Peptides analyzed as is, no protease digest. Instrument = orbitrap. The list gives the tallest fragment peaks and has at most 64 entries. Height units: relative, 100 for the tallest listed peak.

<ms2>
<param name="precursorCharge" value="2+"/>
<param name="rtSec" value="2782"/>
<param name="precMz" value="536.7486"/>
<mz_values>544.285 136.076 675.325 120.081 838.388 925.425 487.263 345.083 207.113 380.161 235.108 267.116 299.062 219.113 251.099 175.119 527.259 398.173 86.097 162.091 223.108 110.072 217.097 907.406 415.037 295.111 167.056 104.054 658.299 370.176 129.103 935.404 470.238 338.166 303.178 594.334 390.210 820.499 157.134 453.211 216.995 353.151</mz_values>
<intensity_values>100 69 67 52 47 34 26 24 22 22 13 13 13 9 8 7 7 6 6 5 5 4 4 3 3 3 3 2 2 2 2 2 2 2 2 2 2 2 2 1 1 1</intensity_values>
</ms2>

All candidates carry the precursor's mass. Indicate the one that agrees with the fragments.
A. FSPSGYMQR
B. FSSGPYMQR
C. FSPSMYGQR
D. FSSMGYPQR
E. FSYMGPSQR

Choice E (FSYMGPSQR). Count of matched b and y ions: 5 for A, 5 for B, 5 for C, 5 for D and 11 for E.

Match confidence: 99%
Ions assigned:
imm. M: 104.054
imm. F: 120.081
imm. Y: 136.076
y1: 175.119
a2: 207.113
b2-18: 217.097
b2: 235.108
YM-28 internal: 267.116
YM internal: 295.111
y2: 303.178
y6^2: 338.166
a3: 370.176
b3-18: 380.161
y3: 390.210
b3: 398.173
y4-17: 470.238
y4: 487.263
y5-17: 527.259
y5: 544.285
y6-17: 658.299
y6: 675.325
y7: 838.388
y8-18: 907.406
y8: 925.425